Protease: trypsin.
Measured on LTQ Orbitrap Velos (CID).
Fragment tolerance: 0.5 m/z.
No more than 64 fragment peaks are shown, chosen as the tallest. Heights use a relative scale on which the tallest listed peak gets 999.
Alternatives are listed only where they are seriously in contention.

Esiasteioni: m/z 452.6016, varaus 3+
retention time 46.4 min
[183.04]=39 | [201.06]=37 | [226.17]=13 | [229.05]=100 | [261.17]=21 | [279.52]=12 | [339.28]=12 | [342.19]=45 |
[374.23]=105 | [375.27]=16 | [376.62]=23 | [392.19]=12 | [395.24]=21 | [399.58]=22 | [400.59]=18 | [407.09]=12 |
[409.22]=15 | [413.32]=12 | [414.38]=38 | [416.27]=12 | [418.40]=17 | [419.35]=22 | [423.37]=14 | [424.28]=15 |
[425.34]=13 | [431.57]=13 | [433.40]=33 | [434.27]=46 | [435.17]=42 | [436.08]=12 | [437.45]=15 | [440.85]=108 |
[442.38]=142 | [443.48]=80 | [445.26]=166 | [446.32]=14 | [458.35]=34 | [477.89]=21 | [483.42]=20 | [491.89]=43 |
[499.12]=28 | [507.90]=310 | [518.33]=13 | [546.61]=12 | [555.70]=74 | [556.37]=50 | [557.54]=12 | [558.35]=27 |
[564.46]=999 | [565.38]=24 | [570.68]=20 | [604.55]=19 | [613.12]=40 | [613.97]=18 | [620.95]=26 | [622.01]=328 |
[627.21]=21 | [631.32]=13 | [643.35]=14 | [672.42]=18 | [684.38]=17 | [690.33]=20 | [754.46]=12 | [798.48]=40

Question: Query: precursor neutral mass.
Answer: Subtract 1.00728 from the m/z and multiply the result by 3: 1354.783 Da.

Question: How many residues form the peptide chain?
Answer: The peptide is 12 residues long.

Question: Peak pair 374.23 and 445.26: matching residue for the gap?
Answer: The interval measures 71.03 and matches alanine (A), residue mass 71.04.

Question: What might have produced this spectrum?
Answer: LDLVDKNLAINK 99%

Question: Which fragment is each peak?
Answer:
201.06  a2
229.05  b2
261.17  y2
342.19  b3
374.23  y3
375.27  y3 iso1
445.26  y4
446.32  y4 iso1
458.35  y8^2+
491.89  b9^2+
507.90  y9^2+
556.37  b5
557.54  b5 iso1
558.35  y5
564.46  y10^2+
622.01  y11^2+
798.48  b7

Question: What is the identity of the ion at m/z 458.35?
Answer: You are looking at y8^2+ at m/z 458.35, which corresponds to the last 8 residues (DKNLAINK), charge 2+.

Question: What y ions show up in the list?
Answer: y2, y3, y4, y5, y8, y9, y10 and y11.

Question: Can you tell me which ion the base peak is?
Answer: It is y10^2+ at m/z 564.46: the last 10 residues (LVDKNLAINK), charge 2+.

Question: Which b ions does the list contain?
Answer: b2, b3, b5, b7 and b9.